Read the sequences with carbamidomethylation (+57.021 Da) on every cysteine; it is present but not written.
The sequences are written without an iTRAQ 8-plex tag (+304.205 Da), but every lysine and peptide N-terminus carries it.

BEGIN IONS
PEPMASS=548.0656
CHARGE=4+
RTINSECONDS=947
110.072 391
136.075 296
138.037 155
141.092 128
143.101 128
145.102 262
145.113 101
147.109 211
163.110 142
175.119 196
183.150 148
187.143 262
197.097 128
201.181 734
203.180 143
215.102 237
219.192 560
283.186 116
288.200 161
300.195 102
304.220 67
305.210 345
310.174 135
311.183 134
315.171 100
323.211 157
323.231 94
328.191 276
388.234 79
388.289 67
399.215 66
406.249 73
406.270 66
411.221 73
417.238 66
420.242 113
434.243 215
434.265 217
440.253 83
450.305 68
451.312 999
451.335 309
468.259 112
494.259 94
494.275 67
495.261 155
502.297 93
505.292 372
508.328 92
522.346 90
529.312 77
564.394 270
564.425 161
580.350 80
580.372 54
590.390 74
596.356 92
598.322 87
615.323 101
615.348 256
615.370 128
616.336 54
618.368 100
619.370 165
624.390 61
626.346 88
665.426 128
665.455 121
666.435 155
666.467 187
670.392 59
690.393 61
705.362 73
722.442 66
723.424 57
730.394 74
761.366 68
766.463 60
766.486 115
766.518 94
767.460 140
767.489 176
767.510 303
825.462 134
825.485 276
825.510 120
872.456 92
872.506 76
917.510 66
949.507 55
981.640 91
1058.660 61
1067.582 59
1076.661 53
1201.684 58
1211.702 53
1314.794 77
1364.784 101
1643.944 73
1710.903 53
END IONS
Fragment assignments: 175.119 y1 +R, 288.200 y2 +L, 417.238 y3 +E, 615.348 y5 +PT, 825.485 y7 +PI, 1314.794 y9 +GK, 722.442 y10^2 +E, 434.265 b1 +E, 505.292 b2 +A, 618.368 b3 +L, 1364.784 b7, 598.322 y5-17, 406.270 a1, 590.390 a3, 305.210 whole tag
Leading candidate: EALQEGKPIPTELR
Match confidence: 90%
Theoretical neutral mass: 2188.2677 Da; Precursor mass error: -15.7 ppm; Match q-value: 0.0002

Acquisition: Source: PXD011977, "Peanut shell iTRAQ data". Taxon: Arachis hypogaea. Recorded for this sample: run type: fraction series; material: shell; extract: high-pH reversed-phase peptide fraction; itraq channels: mixed treatment conditions. Enzyme used for proteolysis: trypsin. Instrument used: TripleTOF 5600.